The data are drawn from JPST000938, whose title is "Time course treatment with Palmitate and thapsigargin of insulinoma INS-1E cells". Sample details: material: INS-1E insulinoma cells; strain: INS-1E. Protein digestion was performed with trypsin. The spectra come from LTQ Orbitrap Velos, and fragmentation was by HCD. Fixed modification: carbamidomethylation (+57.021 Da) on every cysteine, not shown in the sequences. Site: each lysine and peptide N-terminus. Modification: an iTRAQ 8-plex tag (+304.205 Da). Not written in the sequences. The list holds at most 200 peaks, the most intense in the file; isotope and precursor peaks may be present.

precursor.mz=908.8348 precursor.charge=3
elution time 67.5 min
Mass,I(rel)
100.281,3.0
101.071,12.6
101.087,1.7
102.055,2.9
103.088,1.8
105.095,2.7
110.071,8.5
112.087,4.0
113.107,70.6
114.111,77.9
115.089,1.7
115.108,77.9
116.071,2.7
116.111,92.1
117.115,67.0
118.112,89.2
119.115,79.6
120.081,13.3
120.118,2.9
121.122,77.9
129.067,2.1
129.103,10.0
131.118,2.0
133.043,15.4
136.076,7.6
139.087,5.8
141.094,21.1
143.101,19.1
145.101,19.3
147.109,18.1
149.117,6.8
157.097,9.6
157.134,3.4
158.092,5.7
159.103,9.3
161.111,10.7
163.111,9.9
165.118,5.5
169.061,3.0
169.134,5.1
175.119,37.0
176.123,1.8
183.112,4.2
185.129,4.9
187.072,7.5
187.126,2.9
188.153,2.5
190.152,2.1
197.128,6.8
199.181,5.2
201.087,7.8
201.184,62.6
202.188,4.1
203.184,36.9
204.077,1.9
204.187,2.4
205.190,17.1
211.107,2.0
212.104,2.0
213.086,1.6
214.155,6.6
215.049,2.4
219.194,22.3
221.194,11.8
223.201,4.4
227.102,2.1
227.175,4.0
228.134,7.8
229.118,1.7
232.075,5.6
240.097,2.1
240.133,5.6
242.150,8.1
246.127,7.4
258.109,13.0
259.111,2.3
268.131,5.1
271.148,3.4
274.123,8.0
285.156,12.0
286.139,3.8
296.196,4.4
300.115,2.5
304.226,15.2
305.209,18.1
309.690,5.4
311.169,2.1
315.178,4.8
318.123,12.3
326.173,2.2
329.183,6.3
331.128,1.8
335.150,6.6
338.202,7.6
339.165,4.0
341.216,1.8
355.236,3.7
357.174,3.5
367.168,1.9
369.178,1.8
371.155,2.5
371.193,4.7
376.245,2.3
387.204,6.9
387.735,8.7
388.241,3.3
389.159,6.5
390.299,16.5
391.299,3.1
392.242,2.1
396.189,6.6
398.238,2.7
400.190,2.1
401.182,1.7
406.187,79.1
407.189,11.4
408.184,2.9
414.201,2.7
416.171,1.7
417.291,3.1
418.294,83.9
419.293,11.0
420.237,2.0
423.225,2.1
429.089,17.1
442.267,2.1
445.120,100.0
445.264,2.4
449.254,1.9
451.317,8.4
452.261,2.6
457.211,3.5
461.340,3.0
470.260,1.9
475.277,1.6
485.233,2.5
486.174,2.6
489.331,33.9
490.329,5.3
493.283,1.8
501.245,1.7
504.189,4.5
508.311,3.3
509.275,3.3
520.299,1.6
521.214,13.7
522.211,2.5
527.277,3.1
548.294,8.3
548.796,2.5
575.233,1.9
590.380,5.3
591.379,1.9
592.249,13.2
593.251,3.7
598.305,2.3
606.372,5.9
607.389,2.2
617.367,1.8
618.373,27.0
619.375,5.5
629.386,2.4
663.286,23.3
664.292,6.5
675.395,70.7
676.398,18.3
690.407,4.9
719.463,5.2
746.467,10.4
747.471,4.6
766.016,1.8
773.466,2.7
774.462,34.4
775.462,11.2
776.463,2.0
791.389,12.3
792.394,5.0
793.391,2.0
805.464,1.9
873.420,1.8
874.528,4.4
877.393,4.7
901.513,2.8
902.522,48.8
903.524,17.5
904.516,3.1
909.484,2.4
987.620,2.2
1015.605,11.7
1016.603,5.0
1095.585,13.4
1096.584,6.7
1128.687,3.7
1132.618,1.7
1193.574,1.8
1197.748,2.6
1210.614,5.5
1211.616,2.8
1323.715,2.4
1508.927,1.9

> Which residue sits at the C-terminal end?
R, arginine.

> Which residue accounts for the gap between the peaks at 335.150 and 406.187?
Gap: 71.037 | Match: alanine (A) | Residue mass: 71.037

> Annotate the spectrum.
101.071 = Imm-Q, 102.055 = Imm-E, 112.087 = Imm-R-NH3, 113.107 = tag reporter, 114.111 = tag reporter, 115.108 = tag reporter, 116.111 = tag reporter, 117.115 = tag reporter, 118.112 = tag reporter, 119.115 = tag reporter, 120.118 = tag reporter, 121.122 = tag reporter, 129.103 = int. GV-CO, 133.043 = Imm-C(cam), 157.097 = int. GV, 158.092 = y1-NH3, 169.061 = int. EG-H2O, 175.119 = y1, 176.123 = y1 M+1, 187.072 = int. EG, 199.181 = int. LL-CO, 201.087 = int. AE, 204.077 = int. AC-CO, 214.155 = int. QL-CO, 227.175 = int. LL, 228.134 = int. VQ, 229.118 = int. ID, 232.075 = int. AC, 240.097 = int. AEG-H2O, 242.150 = int. QL, 246.127 = int. LC-CO, 258.109 = int. AEG, 259.111 = int. AEG M+1, 268.131 = int. EGV-H2O, 274.123 = int. LC, 285.156 = int. GVQ, 286.139 = int. EGV, 305.209 = intact tag, 318.123 = y2-NH3, 335.150 = y2, 341.216 = int. VQL, 355.236 = int. QLL, 357.174 = int. AEGV, 387.204 = int. LLC, 389.159 = y3-NH3, 390.299 = a1, 391.299 = a1 M+1, 398.238 = int. GVQL, 406.187 = y3, 407.189 = y3 M+1, 414.201 = int. EGVQ, 418.294 = b1, 419.293 = b1 M+1, 461.340 = a2, 489.331 = b2, 490.329 = b2 M+1, 504.189 = y4-NH3, 521.214 = y4, 522.211 = y4 M+1, 548.294 = y7++, 548.796 = y7++ M+1, 590.380 = a3, 591.379 = a3 M+1, 592.249 = y5, 593.251 = y5 M+1, 618.373 = b3, 619.375 = int. DKA, 663.286 = y6, 664.292 = y6 M+1, 675.395 = b4, 676.398 = b4 M+1, 690.407 = int. DKAA, 746.467 = a5, 747.471 = a5 M+1, 774.462 = b5, 775.462 = b5 M+1, 776.463 = b5 M+2, 874.528 = a6, 902.522 = b6, 903.524 = b6 M+1, 904.516 = b6 M+2, 987.620 = a7, 1015.605 = b7, 1016.603 = b7 M+1, 1095.585 = y7, 1096.584 = y7 M+1, 1128.687 = b8, 1193.574 = y8-NH3, 1210.614 = y8, 1211.616 = y8 M+1

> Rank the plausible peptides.
LAEGVQLLCLIDKAADACR
Reliability: very high

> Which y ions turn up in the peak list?
y1, y2, y3, y4, y5, y6, y7 and y8.

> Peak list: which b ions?
b1, b2, b3, b4, b5, b6, b7 and b8.

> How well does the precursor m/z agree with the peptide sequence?
Calculated m/z: 908.8381; error: -3.6 ppm.